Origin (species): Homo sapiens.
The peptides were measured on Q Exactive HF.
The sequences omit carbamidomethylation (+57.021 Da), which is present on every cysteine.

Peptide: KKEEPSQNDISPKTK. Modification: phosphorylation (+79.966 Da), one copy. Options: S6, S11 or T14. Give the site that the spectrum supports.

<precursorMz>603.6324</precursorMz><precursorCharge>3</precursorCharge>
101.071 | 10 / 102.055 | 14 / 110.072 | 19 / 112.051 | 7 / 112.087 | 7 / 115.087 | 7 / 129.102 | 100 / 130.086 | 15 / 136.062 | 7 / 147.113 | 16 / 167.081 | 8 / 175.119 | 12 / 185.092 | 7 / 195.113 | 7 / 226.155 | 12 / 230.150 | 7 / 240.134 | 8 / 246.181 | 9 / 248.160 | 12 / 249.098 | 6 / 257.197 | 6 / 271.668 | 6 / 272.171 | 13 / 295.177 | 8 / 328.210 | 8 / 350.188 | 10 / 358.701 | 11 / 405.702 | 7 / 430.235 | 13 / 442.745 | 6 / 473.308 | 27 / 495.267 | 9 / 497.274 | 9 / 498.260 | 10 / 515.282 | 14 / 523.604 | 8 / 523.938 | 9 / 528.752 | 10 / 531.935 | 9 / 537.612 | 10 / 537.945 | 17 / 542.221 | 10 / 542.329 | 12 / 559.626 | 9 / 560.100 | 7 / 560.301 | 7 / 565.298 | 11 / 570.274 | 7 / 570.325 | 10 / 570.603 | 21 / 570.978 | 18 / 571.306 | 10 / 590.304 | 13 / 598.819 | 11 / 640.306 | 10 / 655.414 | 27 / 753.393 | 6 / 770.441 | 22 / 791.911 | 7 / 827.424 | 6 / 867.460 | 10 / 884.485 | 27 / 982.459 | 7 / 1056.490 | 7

S11 fits y2 at 248.160 and y4 at 473.308; the alternative, T14, fails to. There is a fit between b6++ at 350.188, b9++ at 528.752 and y5 at 640.306 and S11, and none between b6++ at 350.188, b9++ at 528.752 and y5 at 640.306 and S6. The site is S11, that is, KKEEPSQNDIS[+79.9663]PKTK.

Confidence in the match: 0.99
Assigned peaks: 101.07 (immonium Q), 102.06 (immonium E), 129.10 (b2++), 130.09 (y1-NH3), 147.11 (y1), 167.08 (internal PS-H2O), 185.09 (internal PS), 226.16 (internal PK), 230.15 (y2-H2O), 248.16 (y2), 257.20 (b2), 271.67 (y5-H3PO4++), 328.21 (y6-H3PO4++), 350.19 (b6++), 405.70 (b7-NH3++), 442.75 (y8-H3PO4++), 473.31 (y4), 497.27 (b4-H2O), 498.26 (b4-NH3), 515.28 (b4), 528.75 (b9++), 542.22 (internal PSQND), 542.33 (y5-H3PO4), 598.82 (y11-H3PO4++), 640.31 (y5), 655.41 (y6-H3PO4), 753.39 (y6), 770.44 (y7-H3PO4), 791.91 (y14-H3PO4++), 827.42 (b7), 884.49 (y8-H3PO4), 982.46 (y8), 1056.49 (b9)